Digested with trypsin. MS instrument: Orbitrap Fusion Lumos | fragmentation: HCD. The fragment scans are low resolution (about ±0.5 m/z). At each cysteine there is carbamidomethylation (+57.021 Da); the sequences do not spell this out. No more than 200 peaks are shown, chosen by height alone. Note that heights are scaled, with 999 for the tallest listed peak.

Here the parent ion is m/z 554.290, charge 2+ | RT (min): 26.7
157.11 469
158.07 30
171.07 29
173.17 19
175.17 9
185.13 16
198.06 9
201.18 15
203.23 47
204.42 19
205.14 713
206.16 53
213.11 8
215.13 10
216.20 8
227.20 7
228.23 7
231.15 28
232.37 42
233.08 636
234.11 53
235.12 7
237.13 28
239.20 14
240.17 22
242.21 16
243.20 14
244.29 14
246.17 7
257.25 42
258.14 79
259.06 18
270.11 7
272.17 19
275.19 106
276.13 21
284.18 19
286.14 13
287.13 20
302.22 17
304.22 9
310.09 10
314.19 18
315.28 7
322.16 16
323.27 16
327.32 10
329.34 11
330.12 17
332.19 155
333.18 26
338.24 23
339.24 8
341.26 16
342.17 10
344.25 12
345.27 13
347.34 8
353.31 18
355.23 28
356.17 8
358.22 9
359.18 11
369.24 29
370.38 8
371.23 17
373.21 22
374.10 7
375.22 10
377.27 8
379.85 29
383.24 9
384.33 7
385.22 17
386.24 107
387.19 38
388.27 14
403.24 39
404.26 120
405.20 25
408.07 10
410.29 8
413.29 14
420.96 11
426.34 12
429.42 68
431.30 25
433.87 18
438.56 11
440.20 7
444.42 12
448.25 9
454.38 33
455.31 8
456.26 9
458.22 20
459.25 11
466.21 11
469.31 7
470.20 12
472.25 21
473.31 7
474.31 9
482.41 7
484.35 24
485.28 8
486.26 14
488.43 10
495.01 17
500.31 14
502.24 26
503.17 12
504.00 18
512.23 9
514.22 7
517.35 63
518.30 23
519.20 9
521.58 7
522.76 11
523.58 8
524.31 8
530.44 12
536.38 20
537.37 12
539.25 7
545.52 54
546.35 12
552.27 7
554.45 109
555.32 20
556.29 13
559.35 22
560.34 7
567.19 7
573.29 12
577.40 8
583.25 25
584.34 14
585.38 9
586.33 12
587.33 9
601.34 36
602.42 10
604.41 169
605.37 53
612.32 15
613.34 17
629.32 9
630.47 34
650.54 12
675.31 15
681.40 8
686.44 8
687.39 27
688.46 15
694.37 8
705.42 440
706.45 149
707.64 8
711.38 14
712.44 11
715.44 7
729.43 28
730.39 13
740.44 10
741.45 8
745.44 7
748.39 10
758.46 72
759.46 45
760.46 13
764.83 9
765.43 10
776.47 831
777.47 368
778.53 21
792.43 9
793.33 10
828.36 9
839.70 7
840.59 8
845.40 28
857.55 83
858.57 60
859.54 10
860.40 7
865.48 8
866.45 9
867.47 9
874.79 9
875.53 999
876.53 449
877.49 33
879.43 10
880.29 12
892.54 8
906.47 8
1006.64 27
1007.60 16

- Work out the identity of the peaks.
  y2 +QK = 275.19, y3 +E = 404.26, y4 +I = 517.35, y5 +S = 604.41, y6 +T = 705.42, y7 +A = 776.47, y8 +V = 875.53, y9 +M = 1006.64, b2 +TM = 233.08, b3 +V = 332.19, b4 +A = 403.24, y2-H2O = 257.25, y2-NH3 = 258.14, y7-H2O = 758.46, y8-H2O = 857.55, a2 = 205.14, y3-H2O or b4-NH3 = 386.24, y3 isotope = 405.20, y4 isotope = 518.30, y5 isotope = 605.37, y6 isotope = 706.45, y7 isotope = 777.47, y8 isotope = 876.53, y9 isotope = 1007.60

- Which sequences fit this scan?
  #1 TMVATSIEQK (confidence 99%)

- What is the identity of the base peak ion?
  Peak m/z 875.53 -> y8: the last 8 residues (VATSIEQK), charge 1+.

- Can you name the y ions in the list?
  y2, y3, y4, y5, y6, y7, y8 and y9.